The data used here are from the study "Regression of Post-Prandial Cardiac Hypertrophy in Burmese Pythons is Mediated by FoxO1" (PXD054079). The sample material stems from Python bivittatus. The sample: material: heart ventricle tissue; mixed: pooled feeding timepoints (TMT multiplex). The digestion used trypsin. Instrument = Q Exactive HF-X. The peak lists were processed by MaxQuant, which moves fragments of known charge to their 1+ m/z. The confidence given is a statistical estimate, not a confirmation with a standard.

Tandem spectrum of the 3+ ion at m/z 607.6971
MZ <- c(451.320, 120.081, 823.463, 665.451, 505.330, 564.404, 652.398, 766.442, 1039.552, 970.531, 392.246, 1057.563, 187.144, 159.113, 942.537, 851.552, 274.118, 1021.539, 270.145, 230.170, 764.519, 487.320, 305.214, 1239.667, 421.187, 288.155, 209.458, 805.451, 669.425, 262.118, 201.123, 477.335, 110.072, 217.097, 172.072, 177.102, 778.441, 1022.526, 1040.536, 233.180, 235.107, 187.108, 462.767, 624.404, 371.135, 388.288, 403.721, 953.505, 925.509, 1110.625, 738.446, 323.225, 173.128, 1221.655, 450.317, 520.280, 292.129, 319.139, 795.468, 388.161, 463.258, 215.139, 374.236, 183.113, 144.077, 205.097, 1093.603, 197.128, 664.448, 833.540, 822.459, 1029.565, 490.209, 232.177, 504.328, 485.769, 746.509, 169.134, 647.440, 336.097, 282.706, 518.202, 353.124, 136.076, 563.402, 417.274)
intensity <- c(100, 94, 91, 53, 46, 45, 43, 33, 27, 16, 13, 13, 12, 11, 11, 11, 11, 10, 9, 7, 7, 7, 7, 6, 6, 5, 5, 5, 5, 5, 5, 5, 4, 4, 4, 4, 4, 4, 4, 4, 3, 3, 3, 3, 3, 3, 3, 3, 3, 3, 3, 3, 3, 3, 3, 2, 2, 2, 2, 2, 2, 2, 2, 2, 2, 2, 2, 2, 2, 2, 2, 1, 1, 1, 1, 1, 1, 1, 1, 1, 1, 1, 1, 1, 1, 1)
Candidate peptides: {"[TMTpro]-SIFNGFSVTIK[TMTpro]": 0.99}
Elemental formula: C73[13C]14H139N15[15N]4O22
Error: +0.1 ppm
Explained intensity: 88%
Backbone bonds with an ion: 10 of 10
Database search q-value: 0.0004
From protein: Solute carrier family 25 member 3 (SLC25A3, A0A9F2NG84)
Residues: 102-112
Measured neutral mass: 1820.069 Da
Explained peaks: Imm-F (120.081) | internal NG-CO (144.077) | internal SV-CO (159.113) | internal NG (172.072) | internal VT-CO (173.128) | internal GF-CO (177.102) | internal VT-H2O (183.113) | internal SV (187.108) | internal TI-CO (187.144) | internal TI-H2O (197.128) | internal VT (201.123) | internal GF (205.097) | internal TI (215.139) | internal FS-H2O (217.097) | internal FS (235.107) | internal FN (262.118) | internal SVT-H2O (270.145) | internal GFS-H2O (274.118) | y2++ (282.706) | internal SVT (288.155) | internal GFS (292.129) | intact tag (305.214) | internal FNG (319.139) | b1 (392.246) | y5-H2O++ (417.274) | y1 (451.320) | a2 (477.335) | b2-H2O (487.320) | b2 (505.330) | y2 (564.404) | a3 (624.404) | y3-H2O (647.440) | b3 (652.398) | y3 (665.451) | a4 (738.446) | y4-H2O (746.509) | y4 (764.519) | b4 (766.442) | a5 (795.468) | b5-H2O (805.451) | b5 (823.463) | y5-H2O (833.540) | y5 (851.552) | a6 (942.537) | b6-NH3 (953.505) | b6 (970.531) | a7 (1029.565) | b7-H2O (1039.552) | b7-NH3 (1040.536) | b7 (1057.563) | b9-H2O (1239.667)